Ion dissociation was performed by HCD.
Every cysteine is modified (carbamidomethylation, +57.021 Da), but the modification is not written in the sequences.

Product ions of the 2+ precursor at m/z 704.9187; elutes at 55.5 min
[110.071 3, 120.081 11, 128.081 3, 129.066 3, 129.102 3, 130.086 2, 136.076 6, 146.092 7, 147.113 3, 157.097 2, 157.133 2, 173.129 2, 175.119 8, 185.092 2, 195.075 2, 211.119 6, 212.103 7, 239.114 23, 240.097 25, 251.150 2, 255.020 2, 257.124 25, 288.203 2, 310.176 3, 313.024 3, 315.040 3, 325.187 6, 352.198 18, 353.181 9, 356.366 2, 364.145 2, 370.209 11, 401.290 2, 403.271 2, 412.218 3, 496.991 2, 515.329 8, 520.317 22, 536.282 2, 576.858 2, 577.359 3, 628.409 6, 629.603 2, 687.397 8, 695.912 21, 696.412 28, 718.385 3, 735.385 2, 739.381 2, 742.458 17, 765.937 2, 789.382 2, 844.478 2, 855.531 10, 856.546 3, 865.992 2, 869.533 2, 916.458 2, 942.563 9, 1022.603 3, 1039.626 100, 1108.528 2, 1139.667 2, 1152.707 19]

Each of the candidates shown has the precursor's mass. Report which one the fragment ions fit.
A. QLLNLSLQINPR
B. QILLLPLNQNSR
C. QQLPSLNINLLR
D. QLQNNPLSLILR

C: QQLPSLNINLLR. The counts of b and y ions that match are 1 for A, 1 for B, 14 for C and 6 for D.

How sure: 0.99
Identified fragments: 157.097 is PS-28 internal, 175.119 is y1, 185.092 is PS internal, 239.114 is b2-18, 240.097 is b2-17, 257.124 is b2, 288.203 is y2, 352.198 is b3-18, 353.181 is b3-17, 370.209 is b3, 401.290 is y3, 412.218 is PSLN internal, 515.329 is y4, 520.317 is y9^2, 536.282 is b5-18, 576.858 is y10^2, 577.359 is y10^2 iso1, 628.409 is y5, 695.912 is precursor-18^2, 696.412 is precursor-18^2 iso1, 742.458 is y6, 855.531 is y7, 942.563 is y8, 1022.603 is y9-17, 1039.626 is y9, 1152.707 is y10